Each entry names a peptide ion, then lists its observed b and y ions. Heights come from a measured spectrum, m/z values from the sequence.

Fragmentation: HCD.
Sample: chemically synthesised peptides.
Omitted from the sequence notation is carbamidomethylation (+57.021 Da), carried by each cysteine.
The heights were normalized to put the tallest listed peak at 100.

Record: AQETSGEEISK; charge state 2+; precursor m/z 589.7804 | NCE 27
147.113	3 (y1)
200.103	68 (b2)
234.145	9 (y2)
329.146	15 (b3)
347.229	4 (y3)
425.711	1 (y8^2)
430.193	4 (b4)
476.271	5 (y4)
490.233	1 (y9^2)
517.225	2 (b5)
554.262	5 (y10^2)
605.314	3 (y5)
662.336	15 (y6)
703.289	1 (b7)
749.368	26 (y7)
850.415	47 (y8)
945.416	1 (b9)
979.458	100 (y9)
1032.448	1 (b10)

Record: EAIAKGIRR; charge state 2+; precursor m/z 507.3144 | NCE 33
175.119	100 (y1)
201.087	32 (b2)
350.732	19 (y6^2)
407.275	20 (y7^2)
442.793	44 (y8^2)
501.326	10 (y4)
629.421	10 (y5)
700.458	17 (y6)
839.510	20 (b8)

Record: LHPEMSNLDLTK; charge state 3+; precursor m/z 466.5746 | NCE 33
147.113	57 (y1)
248.160	54 (y2)
251.150	100 (b2)
361.245	39 (y3)
461.239	12 (y8^2)
476.271	59 (y4)
477.246	48 (b4)
589.356	36 (y5)
608.286	20 (b5)
695.318	8 (b6)
703.398	19 (y6)
790.430	13 (y7)
809.361	15 (b7)

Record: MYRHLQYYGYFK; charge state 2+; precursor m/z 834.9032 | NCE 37
147.113	75 (y1)
294.181	84 (y2)
295.111	7 (b2)
415.211	100 (b6^2)
451.212	40 (b3)
457.245	13 (y3)
496.742	44 (b7^2)
514.266	27 (y4)
578.274	10 (b8^2)
588.271	28 (b4)
606.785	23 (b9^2)
677.329	23 (y5)
701.355	37 (b5)
829.414	53 (b6)
840.393	7 (y6)
992.477	27 (b7)
1155.540	8 (b8)
1212.562	56 (b9)
1375.625	14 (b10)

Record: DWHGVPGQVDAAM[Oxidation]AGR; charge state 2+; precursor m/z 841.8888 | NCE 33
175.119	4 (y1)
232.140	2 (y2)
303.178	2 (y3)
439.172	40 (b3)
450.213	1 (y4)
496.194	83 (b4)
521.250	2 (y5)
544.761	3 (y11^2)
592.287	12 (y6)
594.296	1 (y12^2)
595.262	60 (b5)
691.336	20 (y14^2)
692.315	1 (b6)
707.314	4 (y7)
784.375	2 (y15^2)
806.383	2 (y8)
877.395	2 (b8)
934.441	1 (y9)
991.463	3 (y10)
1088.515	100 (y11)
1091.490	1 (b10)
1162.528	1 (b11)
1187.584	5 (y12)
1233.565	1 (b12)
1244.605	21 (y13)
1381.664	1 (y14)

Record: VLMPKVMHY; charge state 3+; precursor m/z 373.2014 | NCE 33
182.081	21 (y1)
213.160	10 (b2)
319.140	100 (y2)
339.176	6 (y5^2)
387.702	77 (y6^2)
450.181	42 (y3)
453.222	9 (y7^2)
549.249	37 (y4)
677.344	40 (y5)
774.397	68 (y6)
905.437	3 (y7)

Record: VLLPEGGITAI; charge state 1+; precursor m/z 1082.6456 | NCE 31
213.160	23 (b2)
304.187	5 (y3)
326.244	8 (b3)
531.314	4 (y6)
609.361	4 (b6)
660.356	3 (y7)
666.382	31 (b7)
757.409	100 (y8)
779.466	13 (b8)
870.493	20 (y9)
880.514	3 (b9)
951.551	4 (b10)

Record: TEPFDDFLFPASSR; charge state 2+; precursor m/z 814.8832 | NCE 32
175.119	10 (y1)
231.098	20 (b2)
262.151	4 (y2)
328.150	3 (b3)
349.183	7 (y3)
420.220	5 (y4)
517.273	100 (y5)
664.341	69 (y6)
699.838	24 (y12^2)
777.425	44 (y7)
924.494	29 (y8)
1039.521	22 (y9)
1154.548	42 (y10)
1301.616	19 (y11)
1398.669	24 (y12)

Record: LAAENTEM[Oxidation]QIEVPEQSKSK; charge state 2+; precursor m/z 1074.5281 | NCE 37
185.128	23 (b2)
234.145	15 (y2)
256.166	14 (b3)
362.240	10 (y3)
449.272	14 (y4)
577.330	10 (y5)
706.373	8 (y6)
803.426	100 (y7)
902.494	18 (y8)
1031.537	18 (y9)
1144.621	10 (y10)

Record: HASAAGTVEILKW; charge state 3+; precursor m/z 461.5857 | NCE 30
205.097	61 (y1)
209.103	30 (b2)
248.119	6 (b6^2)
296.135	9 (b3)
298.643	10 (b7^2)
333.192	100 (y2)
348.177	5 (b8^2)
367.172	31 (b4)
394.239	3 (y6^2)
412.698	5 (b9^2)
438.210	46 (b5)
446.276	46 (y3)
495.231	56 (b6)
559.360	39 (y4)
596.279	78 (b7)
688.403	73 (y5)
695.347	21 (b8)
787.471	11 (y6)
824.390	27 (b9)
937.474	7 (b10)
1050.558	7 (b11)

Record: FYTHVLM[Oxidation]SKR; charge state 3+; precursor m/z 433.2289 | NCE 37
175.119	100 (y1)
195.627	1 (y3^2)
269.144	5 (y4^2)
275.126	2 (b4^2)
303.214	16 (y2)
311.139	9 (b2)
325.686	8 (y5^2)
375.221	7 (y6^2)
390.246	53 (y3)
412.187	2 (b3)
443.750	58 (y7^2)
494.274	22 (y8^2)
537.281	32 (y4)
549.246	9 (b4)
575.805	5 (y9^2)
648.314	2 (b5)
650.365	83 (y5)
749.434	67 (y6)
761.398	1 (b6)
886.493	8 (y7)

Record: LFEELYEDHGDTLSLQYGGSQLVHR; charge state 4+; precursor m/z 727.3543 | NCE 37
175.119	42 (y1)
261.160	32 (b2)
312.178	26 (y2)
390.202	7 (b3)
411.246	23 (y3)
427.236	11 (y8^2)
508.767	9 (y9^2)
519.245	6 (b4)
524.330	12 (y4)
572.797	3 (y10^2)
652.389	10 (y5)
739.421	11 (y6)
796.442	30 (y7)
853.464	100 (y8)
934.474	4 (y17^2)
1016.527	80 (y9)
1138.041	3 (y20^2)
1144.586	22 (y10)
1344.702	4 (y12)
1449.617	4 (b12)